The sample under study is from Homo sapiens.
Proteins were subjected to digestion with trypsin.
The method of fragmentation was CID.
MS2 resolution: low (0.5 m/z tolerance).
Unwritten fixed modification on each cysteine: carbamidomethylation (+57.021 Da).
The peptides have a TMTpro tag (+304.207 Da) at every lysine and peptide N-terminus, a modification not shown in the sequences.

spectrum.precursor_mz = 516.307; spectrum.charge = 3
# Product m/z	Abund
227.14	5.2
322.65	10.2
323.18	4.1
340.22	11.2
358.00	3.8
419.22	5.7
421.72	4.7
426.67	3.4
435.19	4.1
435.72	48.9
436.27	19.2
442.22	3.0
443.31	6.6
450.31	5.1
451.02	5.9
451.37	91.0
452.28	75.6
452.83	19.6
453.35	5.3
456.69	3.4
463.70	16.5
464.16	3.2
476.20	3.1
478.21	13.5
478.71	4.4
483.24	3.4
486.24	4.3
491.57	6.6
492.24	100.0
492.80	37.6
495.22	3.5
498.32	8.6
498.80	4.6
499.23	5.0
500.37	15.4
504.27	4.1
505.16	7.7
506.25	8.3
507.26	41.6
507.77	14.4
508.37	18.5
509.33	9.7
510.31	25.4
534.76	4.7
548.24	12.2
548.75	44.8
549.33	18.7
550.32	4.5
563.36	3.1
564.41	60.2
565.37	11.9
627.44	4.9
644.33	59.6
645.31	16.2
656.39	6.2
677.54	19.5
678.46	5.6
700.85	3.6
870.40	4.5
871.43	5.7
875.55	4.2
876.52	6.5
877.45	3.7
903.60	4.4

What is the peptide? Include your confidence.
HSDPELLK (99%)

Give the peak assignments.
- y1, 451.37
- y2, 564.41
- y3, 677.54
- y5, 903.60
- b1, 442.22
- b3, 644.33
- b3++, 322.65
- b5, 870.40
- b5++, 435.72
- b6++, 492.24
- b7++, 548.75
- y2 isotope, 565.37
- b3 isotope, 645.31
- y3 isotope, 678.46

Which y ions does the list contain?
y1, y2, y3 and y5.